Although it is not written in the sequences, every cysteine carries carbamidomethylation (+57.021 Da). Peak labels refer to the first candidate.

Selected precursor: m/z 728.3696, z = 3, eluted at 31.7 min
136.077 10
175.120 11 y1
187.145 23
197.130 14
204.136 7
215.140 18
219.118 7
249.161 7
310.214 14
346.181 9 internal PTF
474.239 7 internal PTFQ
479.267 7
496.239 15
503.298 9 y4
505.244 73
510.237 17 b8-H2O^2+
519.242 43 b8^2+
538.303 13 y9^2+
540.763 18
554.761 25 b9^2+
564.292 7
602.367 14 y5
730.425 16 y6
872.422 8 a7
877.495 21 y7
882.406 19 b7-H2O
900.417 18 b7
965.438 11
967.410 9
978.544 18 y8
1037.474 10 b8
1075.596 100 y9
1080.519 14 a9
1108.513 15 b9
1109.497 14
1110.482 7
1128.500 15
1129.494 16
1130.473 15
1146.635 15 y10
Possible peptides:
1) HFREWGSHAPTFQVQSIR (almost certain, 99%)
PTMs: none | Molecular formula: C99H143N31O26 | Monoisotopic mass: 2182.0821 Da | Matched intensity: 57% | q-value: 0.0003 | Taxon: Homo sapiens | Residues whose order the peaks leave open: H1-S7, Q15-I17

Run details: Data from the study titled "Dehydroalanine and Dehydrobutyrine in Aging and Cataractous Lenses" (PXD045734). The sample was sourced from Homo sapiens. Sample conditions: material: lens fiber cells; extract: urea-insoluble fraction. The peptides result from digestion with trypsin. MS/MS on Q Exactive, fragmentation by HCD.